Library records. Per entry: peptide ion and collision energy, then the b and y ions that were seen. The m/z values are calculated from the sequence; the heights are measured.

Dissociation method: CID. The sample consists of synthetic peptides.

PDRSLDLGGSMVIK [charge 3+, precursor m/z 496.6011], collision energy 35
pic 342.669 intensité 999 (b6++)
pic 691.381 intensité 929 (y7+)
pic 490.306 intensité 360 (y4+)
pic 634.359 intensité 350 (y6+)
pic 399.211 intensité 340 (b7++)
pic 684.331 intensité 340 (b6+)
pic 427.722 intensité 160 (b8++)
pic 402.736 intensité 150 (y8++)
pic 804.465 intensité 150 (y8+)
pic 614.803 intensité 110 (b12++)
pic 671.345 intensité 110 (b13++)
pic 797.415 intensité 110 (b7+)
pic 569.304 intensité 90 (b5+)
pic 577.338 intensité 90 (y5+)
pic 638.358 intensité 70 (y12++)
pic 695.872 intensité 70 (y13++)
pic 359.265 intensité 50 (y3+)
pic 565.269 intensité 50 (b11++)
pic 260.197 intensité 40 (y2+)
pic 285.156 intensité 40 (b5++)
pic 369.188 intensité 40 (b3+)
pic 456.220 intensité 40 (b4+)
pic 460.250 intensité 40 (y9++)
pic 185.098 intensité 30 (b3++)
pic 147.113 intensité 20 (y1+)
pic 213.087 intensité 20 (b2+)
pic 317.683 intensité 20 (y6++)
pic 346.194 intensité 20 (y7++)
pic 854.437 intensité 20 (b8+)
pic 919.492 intensité 20 (y9+)

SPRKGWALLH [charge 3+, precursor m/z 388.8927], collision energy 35
pic 505.301 intensité 999 (b9++)
pic 156.077 intensité 549 (y1+)
pic 448.759 intensité 549 (b8++)
pic 490.793 intensité 440 (y8++)
pic 453.282 intensité 430 (y4+)
pic 382.245 intensité 380 (y3+)
pic 356.698 intensité 260 (b6++)
pic 469.288 intensité 210 (b4+)
pic 526.310 intensité 170 (b5+)
pic 539.319 intensité 170 (y9++)
pic 269.161 intensité 90 (y2+)
pic 348.695 intensité 80 (y6++)
pic 191.626 intensité 60 (y3++)
pic 341.193 intensité 60 (b3+)
pic 185.092 intensité 50 (b2+)
pic 263.658 intensité 50 (b5++)
pic 712.389 intensité 50 (b6+)
pic 783.426 intensité 50 (b7+)
pic 896.510 intensité 50 (b8+)
pic 235.148 intensité 40 (b4++)
pic 320.184 intensité 40 (y5++)
pic 639.361 intensité 40 (y5+)
pic 696.383 intensité 40 (y6+)
pic 227.145 intensité 30 (y4++)
pic 392.217 intensité 30 (b7++)
pic 412.742 intensité 30 (y7++)
pic 171.100 intensité 10 (b3++)

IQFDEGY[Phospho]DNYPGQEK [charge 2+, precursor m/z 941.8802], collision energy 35
pic 558.288 intensité 999 (y5+)
pic 1325.472 intensité 529 (b10+)
pic 933.339 intensité 490 (b7+)
pic 821.309 intensité 350 (y13++)
pic 1250.473 intensité 320 (y10+)
pic 1641.610 intensité 190 (y13+)
pic 721.352 intensité 150 (y6+)
pic 835.394 intensité 150 (y7+)
pic 1494.542 intensité 140 (y12+)
pic 1193.451 intensité 110 (y9+)
pic 950.421 intensité 100 (y8+)
pic 1048.366 intensité 90 (b8+)
pic 504.245 intensité 80 (b4+)
pic 1162.409 intensité 80 (b9+)
pic 633.288 intensité 60 (b5+)
pic 885.338 intensité 60 (y14++)
pic 690.309 intensité 50 (b6+)
pic 461.235 intensité 40 (y4+)
pic 625.740 intensité 40 (y10++)
pic 389.218 intensité 30 (b3+)
pic 1379.515 intensité 30 (y11+)
pic 1607.605 intensité 30 (b13+)
pic 1736.648 intensité 30 (b14+)
pic 276.155 intensité 10 (y2+)
pic 597.229 intensité 10 (y9++)

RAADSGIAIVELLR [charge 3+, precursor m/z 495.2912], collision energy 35
pic 428.238 intensité 999 (b9++)
pic 477.772 intensité 939 (b10++)
pic 629.398 intensité 799 (y5+)
pic 371.696 intensité 789 (b8++)
pic 530.330 intensité 679 (y4+)
pic 742.384 intensité 589 (b8+)
pic 598.835 intensité 470 (b12++)
pic 288.203 intensité 360 (y2+)
pic 542.293 intensité 300 (b11++)
pic 671.347 intensité 290 (b7+)
pic 401.287 intensité 250 (y3+)
pic 655.377 intensité 240 (b13++)
pic 407.263 intensité 230 (y7++)
pic 315.203 intensité 170 (y5++)
pic 855.468 intensité 150 (b9+)
pic 414.210 intensité 100 (b4+)
pic 336.177 intensité 90 (b7++)
pic 558.263 intensité 90 (b6+)
pic 175.119 intensité 80 (y1+)
pic 813.519 intensité 80 (y7+)
pic 463.805 intensité 50 (y8++)
pic 664.383 intensité 40 (y13++)
pic 1083.579 intensité 20 (b11+)
pic 954.537 intensité 10 (b10+)